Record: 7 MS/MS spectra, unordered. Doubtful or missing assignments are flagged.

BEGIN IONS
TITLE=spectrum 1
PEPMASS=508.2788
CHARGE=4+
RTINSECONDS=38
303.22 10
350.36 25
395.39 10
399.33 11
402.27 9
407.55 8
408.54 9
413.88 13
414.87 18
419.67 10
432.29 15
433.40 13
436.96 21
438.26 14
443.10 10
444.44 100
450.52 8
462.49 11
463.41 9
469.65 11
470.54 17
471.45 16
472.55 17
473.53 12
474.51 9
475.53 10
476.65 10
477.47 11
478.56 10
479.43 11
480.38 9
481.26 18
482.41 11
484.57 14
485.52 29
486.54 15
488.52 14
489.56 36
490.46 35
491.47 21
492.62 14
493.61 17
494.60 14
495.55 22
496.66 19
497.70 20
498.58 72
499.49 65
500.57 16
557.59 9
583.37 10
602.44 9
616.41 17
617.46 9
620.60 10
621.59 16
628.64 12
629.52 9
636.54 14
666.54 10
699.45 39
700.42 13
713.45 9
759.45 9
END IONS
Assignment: unassigned

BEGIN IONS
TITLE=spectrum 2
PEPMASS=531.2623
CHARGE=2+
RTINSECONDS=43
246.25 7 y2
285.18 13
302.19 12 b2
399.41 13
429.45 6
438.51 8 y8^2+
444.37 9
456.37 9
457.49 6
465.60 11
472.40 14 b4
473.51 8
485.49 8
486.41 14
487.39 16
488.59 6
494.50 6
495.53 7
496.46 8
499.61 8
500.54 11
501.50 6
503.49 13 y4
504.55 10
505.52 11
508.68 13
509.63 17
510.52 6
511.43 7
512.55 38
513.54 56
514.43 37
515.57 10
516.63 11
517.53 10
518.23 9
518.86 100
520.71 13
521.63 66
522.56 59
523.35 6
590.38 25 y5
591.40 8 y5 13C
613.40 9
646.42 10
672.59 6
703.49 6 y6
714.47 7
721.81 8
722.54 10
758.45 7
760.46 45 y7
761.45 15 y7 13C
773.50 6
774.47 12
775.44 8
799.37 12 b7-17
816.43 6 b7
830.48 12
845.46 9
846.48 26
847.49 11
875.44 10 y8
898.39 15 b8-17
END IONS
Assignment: WDGLSQEVK (good)
Modified residues: none | Error: -8.4 ppm | Explained intensity: 20% | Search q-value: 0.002

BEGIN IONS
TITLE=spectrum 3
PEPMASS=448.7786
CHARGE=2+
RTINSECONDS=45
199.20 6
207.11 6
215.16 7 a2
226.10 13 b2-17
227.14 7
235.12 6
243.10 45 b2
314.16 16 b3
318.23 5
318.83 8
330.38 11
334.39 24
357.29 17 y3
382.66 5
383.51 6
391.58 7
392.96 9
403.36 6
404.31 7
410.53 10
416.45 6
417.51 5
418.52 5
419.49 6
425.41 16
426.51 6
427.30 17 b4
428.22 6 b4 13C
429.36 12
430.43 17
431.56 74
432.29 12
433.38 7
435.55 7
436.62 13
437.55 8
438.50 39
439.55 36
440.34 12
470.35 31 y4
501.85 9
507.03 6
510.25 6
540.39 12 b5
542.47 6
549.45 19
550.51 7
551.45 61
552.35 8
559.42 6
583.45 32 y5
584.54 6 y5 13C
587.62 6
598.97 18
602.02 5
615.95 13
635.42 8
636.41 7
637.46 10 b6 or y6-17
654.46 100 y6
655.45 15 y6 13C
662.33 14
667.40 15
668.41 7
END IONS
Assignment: NQAILPLK (good)
Modified residues: none | Error: -7.2 ppm | Explained intensity: 34% | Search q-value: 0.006

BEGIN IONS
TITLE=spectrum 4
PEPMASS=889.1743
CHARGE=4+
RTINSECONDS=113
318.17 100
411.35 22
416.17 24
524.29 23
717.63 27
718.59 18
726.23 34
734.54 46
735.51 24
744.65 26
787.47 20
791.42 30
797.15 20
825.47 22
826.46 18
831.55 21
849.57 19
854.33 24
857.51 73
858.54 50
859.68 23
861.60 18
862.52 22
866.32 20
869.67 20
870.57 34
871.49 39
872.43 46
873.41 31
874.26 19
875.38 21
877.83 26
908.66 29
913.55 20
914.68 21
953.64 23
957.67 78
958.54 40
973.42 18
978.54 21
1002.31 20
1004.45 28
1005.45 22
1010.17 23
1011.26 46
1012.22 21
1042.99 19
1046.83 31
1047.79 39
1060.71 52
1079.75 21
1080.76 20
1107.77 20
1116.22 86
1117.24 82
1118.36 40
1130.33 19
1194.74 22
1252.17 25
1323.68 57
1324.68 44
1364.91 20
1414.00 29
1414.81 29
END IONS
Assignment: none found

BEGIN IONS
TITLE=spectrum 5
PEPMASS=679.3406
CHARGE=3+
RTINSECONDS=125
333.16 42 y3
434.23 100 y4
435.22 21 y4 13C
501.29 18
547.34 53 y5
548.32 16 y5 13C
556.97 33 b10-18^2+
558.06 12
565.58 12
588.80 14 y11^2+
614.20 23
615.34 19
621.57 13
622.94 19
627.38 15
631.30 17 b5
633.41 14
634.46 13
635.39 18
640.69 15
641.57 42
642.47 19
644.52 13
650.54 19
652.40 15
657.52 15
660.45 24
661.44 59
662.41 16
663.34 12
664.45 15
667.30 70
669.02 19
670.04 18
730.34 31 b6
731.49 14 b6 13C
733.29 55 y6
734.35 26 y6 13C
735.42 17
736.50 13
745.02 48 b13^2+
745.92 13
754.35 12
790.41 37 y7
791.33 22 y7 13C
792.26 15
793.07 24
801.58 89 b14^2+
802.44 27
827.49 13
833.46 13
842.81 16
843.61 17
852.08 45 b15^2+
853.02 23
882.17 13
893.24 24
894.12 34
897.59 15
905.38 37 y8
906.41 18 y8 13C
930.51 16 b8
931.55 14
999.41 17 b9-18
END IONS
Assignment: ELQLM[Oxidation]VEASLDGWLTTGR with an M+1 precursor (good)
Modified residues: oxidation on M5 | Explained intensity: 47%

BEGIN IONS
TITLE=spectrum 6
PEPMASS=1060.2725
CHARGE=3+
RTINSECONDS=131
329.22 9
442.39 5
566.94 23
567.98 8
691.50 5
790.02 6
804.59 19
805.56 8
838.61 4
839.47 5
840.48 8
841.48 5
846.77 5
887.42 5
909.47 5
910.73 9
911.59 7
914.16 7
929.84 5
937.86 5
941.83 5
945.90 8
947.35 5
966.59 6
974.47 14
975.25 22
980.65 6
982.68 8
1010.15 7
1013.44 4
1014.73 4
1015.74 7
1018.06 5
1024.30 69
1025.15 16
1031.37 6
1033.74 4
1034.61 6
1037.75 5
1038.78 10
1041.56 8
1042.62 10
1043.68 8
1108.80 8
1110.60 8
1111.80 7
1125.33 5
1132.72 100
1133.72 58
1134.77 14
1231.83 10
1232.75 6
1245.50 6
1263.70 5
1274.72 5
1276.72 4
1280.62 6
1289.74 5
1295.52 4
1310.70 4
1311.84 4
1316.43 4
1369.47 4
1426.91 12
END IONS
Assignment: unknown

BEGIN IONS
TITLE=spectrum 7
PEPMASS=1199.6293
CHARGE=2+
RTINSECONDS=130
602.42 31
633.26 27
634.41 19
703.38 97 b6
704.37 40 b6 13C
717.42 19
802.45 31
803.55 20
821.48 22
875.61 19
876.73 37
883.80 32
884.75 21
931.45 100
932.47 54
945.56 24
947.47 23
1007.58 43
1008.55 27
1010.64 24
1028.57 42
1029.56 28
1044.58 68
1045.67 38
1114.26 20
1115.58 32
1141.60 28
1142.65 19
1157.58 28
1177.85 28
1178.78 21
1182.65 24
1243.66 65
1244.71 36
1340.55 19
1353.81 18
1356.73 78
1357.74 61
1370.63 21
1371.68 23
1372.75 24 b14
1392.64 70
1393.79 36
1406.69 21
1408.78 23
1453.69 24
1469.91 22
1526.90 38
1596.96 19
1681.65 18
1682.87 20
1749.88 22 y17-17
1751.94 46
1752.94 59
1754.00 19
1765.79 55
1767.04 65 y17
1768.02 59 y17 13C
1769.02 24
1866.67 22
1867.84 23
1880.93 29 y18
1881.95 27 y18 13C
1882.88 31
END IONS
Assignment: YVRVNAPAGATSGKYYPVVVMR (tentative)

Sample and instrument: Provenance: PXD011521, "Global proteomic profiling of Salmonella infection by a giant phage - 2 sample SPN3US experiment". Enzymatic digestion was performed using trypsin. The instrument used was LTQ Orbitrap Velos. MS2 resolution: low (0.5 m/z tolerance).